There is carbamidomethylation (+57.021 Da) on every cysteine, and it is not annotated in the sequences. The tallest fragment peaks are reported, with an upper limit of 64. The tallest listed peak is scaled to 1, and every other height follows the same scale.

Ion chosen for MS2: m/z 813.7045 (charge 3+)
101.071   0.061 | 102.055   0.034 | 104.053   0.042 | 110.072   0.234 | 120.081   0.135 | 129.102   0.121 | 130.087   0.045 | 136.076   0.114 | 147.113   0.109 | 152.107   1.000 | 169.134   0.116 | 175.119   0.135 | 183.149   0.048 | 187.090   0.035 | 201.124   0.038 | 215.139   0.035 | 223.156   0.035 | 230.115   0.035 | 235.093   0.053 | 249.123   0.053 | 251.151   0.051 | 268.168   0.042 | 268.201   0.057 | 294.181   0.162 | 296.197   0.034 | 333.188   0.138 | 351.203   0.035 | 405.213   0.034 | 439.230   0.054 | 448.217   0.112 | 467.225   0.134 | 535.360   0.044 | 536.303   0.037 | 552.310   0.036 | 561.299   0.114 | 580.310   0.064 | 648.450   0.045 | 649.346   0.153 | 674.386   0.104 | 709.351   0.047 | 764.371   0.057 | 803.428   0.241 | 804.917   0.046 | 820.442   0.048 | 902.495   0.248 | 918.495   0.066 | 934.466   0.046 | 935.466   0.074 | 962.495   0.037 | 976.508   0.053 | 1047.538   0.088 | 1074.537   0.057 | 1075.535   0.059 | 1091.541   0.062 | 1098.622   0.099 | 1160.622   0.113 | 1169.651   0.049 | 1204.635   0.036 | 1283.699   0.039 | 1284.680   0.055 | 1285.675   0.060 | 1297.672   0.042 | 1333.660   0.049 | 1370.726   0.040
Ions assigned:
175.119 → y1 +R
333.188 → y3 +SA
448.217 → y4 +D
561.299 → y5 +L
674.386 → y6 +L
803.428 → y7 +E
902.495 → y8 +V
1098.622 → y9 +K(+68.03)
1169.651 → y10 +A
1283.699 → y11 +N
1370.726 → y12 +S
804.917 → y14-H2O²⁺
235.093 → a2
101.071 → immonium Q
102.055 → immonium E
104.053 → immonium M
Leading candidate: MMM(+15.99)DSSNQQSNAK(+68.03)VELLDSAR
How sure: 40%
Other candidates: MM(+15.99)MDSSNQQSNAK(+68.03)VELLDSAR, 30%; M(+15.99)MMDSSNQQSNAK(+68.03)VELLDSAR, 30%
The doubt is over which residue is modified.
Source protein: Methyl-accepting chemotaxis protein II (tar, P07017)
Location: 74-94
Neutral mass: 2438.092 Da

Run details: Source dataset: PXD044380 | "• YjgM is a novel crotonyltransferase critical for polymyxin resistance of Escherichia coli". This one is from Escherichia coli. Conditions of this sample: material: whole-cell protein; genotype: wild type; extract: crotonyl-lysine peptide enrichment. Peptides were generated by digestion with trypsin. The measurements used Q Exactive as the mass spectrometer and HCD for fragmentation.